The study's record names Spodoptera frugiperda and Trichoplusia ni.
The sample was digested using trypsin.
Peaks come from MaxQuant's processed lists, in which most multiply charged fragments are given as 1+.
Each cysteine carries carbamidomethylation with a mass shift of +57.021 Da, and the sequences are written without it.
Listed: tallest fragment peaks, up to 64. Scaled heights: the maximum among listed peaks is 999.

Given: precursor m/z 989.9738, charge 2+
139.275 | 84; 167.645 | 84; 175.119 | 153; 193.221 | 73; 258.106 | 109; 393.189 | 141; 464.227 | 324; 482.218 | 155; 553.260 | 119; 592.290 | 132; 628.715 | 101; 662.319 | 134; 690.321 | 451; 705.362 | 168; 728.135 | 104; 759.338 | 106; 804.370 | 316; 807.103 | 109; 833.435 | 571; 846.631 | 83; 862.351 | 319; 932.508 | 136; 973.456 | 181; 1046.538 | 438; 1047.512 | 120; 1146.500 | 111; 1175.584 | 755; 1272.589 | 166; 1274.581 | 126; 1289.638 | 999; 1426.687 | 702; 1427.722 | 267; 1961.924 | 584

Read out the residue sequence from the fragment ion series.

The 2+ precursor ion, m/z 989.9738, has neutral mass 1977.933 Da.

y ladder, read from the C-terminal end, beginning with water plus a proton (19.018):
y1 175.119: +156.101 = R
y3 393.189: +218.070 = perhaps A + M(+15.99), or M + S (order unknown)
y4 464.227: +71.038 = A
y5 592.290: +128.063 = Q
y6 705.362: +113.072 = L/I
y7 833.435: +128.073 = Q
y8 932.508: +99.073 = V
y9 1046.538: +114.030 = N
y10 1175.584: +129.046 = E
y11 1289.638: +114.054 = N
y12 1426.687: +137.049 = H
The whole peptide (MH+) lies 552.25 above the last y ion, matching unidentified residues

We read the b series from the N-terminus, starting from a proton (1.007):
b 482.218: +481.211 = unidentified residues
b 553.260: +71.042 = A
b 690.321: +137.061 = H
b 804.370: +114.049 = N
b 1274.581: +470.211 = unidentified residues

Partial sequence: {481.211}AHNENVQLQA{218.070}R. L is written for L/I.

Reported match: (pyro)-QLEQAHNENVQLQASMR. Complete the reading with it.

481.211: (pyro)-QLEQ, 481.217 by calculation
218.070: SM, 218.073 by calculation
Peptide mass: 1977.933 Da (calculated).

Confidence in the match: 0.99
Fragment assignments:
175.12,y1
393.19,y3
464.23,y4
592.29,y5
705.36,y6
833.44,y7
932.51,y8
1046.54,y9
1175.58,y10
1289.64,y11
1426.69,y12
482.22,b4
553.26,b5
690.32,b6
804.37,b7
1146.50,b10
1274.58,b11
1272.59,y11-17
258.11,int. EQ